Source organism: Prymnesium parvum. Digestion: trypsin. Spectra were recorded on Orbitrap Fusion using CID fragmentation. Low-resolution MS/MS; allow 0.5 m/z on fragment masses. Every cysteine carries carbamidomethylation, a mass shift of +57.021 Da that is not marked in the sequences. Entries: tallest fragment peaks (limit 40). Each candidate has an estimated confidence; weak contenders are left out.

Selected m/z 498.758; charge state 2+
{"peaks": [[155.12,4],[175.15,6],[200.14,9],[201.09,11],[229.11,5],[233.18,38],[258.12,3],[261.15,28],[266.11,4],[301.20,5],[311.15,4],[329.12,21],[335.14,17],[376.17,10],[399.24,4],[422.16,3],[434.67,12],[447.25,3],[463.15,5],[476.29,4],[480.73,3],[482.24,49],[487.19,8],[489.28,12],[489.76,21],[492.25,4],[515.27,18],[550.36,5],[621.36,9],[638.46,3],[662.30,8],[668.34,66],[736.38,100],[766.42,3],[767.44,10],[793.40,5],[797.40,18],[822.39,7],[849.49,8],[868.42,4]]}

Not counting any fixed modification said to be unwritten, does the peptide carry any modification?
No modification to report.

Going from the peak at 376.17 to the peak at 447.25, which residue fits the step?
The gap is 71.08, which matches alanine (A), residue mass 71.04.

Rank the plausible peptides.
FLDAQFAGK
Confidence in the match: high

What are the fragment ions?
233.18 -> a2 | 258.12 -> y3-NH3 | 261.15 -> b2 | 311.15 -> y6++ | 376.17 -> b3 | 422.16 -> y4 | 447.25 -> b4 | 489.76 -> p-H2O++ | 550.36 -> y5 | 621.36 -> y6 | 736.38 -> y7 | 793.40 -> b7 | 822.39 -> a8 | 849.49 -> y8

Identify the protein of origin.
Uncharacterized protein (AB1Y20_021949, A0AB34JHI6), residues 59 to 67.

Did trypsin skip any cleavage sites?
Missed sites: 0.